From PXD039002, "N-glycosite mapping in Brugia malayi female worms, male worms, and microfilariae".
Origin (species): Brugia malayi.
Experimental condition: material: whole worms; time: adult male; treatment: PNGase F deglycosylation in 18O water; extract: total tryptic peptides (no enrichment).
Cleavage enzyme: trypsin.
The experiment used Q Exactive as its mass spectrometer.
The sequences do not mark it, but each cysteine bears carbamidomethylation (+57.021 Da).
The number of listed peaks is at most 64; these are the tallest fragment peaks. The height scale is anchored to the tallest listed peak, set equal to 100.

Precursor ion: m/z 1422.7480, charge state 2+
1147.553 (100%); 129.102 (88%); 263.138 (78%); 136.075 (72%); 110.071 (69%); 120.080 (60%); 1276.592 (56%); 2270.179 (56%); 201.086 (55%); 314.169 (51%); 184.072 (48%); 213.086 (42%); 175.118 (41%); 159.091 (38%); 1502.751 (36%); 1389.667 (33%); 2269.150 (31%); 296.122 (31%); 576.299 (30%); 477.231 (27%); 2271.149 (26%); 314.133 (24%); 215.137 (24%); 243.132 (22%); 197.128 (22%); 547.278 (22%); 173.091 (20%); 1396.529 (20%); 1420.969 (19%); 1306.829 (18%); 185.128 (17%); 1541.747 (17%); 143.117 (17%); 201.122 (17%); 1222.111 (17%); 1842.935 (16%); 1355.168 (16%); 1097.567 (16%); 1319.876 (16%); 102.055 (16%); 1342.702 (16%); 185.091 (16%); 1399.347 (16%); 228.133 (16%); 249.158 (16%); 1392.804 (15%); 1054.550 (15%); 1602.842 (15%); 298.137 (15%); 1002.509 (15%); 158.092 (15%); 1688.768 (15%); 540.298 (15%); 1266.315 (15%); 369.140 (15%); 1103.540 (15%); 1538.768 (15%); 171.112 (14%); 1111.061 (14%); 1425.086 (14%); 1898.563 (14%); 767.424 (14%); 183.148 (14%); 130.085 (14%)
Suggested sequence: AEIYVPDTIIQVLLEPSSESISLGDR
How sure: 90%
Molecular formula: C126H206N30O44 | Bonds covered: 11 of 25 | Protein: UNC-52/Perlecan, putative (Bm8494, A0A4E9FES7) | Location: 2439-2464 | Protein's organism: Brugia malayi | Precursor neutral mass: 2843.481 Da | Stretches of unproven order: A1-E2, P6-I9, I10-V12, P16-I21, S22-D25
Interpreted peaks: 102.055 = imm(E) | 136.075 = imm(Y) | 158.092 = y1-17 | 173.091 = a2 | 175.118 = y1 | 201.086 = b2 | 296.122 = int PDT-18 | 314.133 = int PDT | 314.169 = b3 | 477.231 = b4 | 540.298 = int PDTII | 547.278 = y5 | 576.299 = b5 | 1002.509 = b9 | 1097.567 = b10-18 | 1147.553 = y11 | 1276.592 = y12 | 1342.702 = b12 | 1389.667 = y13 | 1502.751 = y14 | 2269.150 = y21